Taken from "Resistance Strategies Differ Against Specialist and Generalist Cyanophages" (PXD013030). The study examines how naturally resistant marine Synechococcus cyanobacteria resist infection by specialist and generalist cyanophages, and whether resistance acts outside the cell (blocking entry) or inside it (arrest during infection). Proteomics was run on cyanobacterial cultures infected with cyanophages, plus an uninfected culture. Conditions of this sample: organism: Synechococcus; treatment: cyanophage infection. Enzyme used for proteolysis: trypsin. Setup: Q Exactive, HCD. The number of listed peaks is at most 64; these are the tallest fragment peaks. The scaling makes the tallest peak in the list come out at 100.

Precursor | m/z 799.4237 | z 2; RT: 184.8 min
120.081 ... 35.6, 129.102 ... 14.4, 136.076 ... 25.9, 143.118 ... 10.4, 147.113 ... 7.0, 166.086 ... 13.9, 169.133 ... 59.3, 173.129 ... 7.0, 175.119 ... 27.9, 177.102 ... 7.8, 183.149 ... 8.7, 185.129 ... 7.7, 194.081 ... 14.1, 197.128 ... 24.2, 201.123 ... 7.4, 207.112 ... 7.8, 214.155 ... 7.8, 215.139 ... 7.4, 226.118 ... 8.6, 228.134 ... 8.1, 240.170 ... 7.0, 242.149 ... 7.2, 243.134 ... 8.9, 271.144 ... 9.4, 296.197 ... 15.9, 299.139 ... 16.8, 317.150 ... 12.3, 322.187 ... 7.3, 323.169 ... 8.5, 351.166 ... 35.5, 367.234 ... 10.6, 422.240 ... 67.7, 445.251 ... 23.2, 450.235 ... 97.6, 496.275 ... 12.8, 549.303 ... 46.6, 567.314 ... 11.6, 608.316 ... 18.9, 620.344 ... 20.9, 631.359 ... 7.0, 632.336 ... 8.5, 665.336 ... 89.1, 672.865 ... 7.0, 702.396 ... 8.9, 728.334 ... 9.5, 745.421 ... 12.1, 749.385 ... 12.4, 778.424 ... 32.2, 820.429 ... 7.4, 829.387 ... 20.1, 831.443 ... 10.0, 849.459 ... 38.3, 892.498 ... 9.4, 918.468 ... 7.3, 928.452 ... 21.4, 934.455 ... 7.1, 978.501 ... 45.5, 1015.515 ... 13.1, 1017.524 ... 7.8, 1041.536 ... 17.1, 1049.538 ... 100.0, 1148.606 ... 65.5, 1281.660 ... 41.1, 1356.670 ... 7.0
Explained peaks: 175.119 is y1, 445.251 is y4, 608.316 is y5, 665.336 is y6, 778.424 is y7, 849.459 is y8, 978.501 is y9, 1049.538 is y10, 1148.606 is y11, 672.865 is y13^2, 351.166 is b4, 450.235 is b5, 549.303 is b6, 620.344 is b7, 749.385 is b8, 226.118 is a3, 323.169 is a4, 422.240 is a5, 169.133 is int PV-CO, 185.129 is int AI, 197.128 is int PV, 242.149 is int AIG, 296.197 is int PVV, 367.234 is int APVV, 496.275 is int PVVAE, 567.314 is int PVVAEA, 136.076 is immonium Y
Suggested sequence: (-17.03)-QAAPVVAEAIGYGNVR
Match probability: 0.99
Modified residues: cyclisation to pyroglutamate on the N-terminus
Chemical formula: C71H112N20O22
Error: +4.3 ppm
Share of listed intensity explained: 68%
Backbone bonds with an ion: 11 of 15
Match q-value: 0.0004
Neutral mass: 1596.833 Da
Likely interfering peptide: LEDSLLVTGFAYDR (2+, m/z 799.91): 243.134 is b2, 728.334 is y6, 829.387 is y7, 928.452 is y8, 1041.536 is y9